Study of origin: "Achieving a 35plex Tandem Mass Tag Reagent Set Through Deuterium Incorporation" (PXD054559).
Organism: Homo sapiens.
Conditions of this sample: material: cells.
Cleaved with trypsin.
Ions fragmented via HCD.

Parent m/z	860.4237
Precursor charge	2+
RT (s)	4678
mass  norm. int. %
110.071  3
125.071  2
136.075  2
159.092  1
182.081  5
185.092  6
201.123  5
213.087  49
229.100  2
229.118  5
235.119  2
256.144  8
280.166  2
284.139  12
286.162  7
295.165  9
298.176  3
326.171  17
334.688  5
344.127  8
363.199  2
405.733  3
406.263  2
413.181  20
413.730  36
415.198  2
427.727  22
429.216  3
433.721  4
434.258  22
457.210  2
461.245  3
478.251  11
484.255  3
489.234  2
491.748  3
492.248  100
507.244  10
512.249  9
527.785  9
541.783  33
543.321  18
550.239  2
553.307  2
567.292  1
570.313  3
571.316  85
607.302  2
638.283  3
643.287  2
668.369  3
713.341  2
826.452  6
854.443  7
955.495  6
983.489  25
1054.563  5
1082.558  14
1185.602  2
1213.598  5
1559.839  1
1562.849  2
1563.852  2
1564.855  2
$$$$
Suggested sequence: [+304.2071]-EHPWEVMPDLY
Confidence: firm, 99%
Mods: a TMTpro tag on the N-terminus
Monoisotopic mass: 1718.8299 Da
Precursor mass error: +1.7 ppm
Cleavages seen: 9 of 10
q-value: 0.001
Neutral mass: 1718.833 Da
Cleavage: one end was not made by the enzyme
Assignments:
110.071 → imm(H)
136.075 → imm(Y)
159.092 → imm(W)
182.081 → y1
185.092 → internal PD-CO
201.123 → internal EV-CO
213.087 → internal PD
229.100 → internal MP
229.118 → internal EV
235.119 → internal HP
256.144 → internal PW-CO
284.139 → internal PW
295.165 → y2
326.171 → internal PDL
344.127 → internal MPD
406.263 → a1
413.181 → internal PWE
415.198 → internal WEV
434.258 → b1
457.210 → internal EVMP
489.234 → y4-H2O
492.248 → b5++
507.244 → y4
512.249 → internal PWEV
541.783 → b6++
543.321 → a2
550.239 → internal HPWE
553.307 → b2-H2O
571.316 → b2
607.302 → b7++
638.283 → y5
643.287 → internal PWEVM
668.369 → b3
713.341 → b9++
826.452 → a4
854.443 → b4
955.495 → a5
983.489 → b5
1054.563 → a6
1082.558 → b6
1185.602 → a7
1213.598 → b7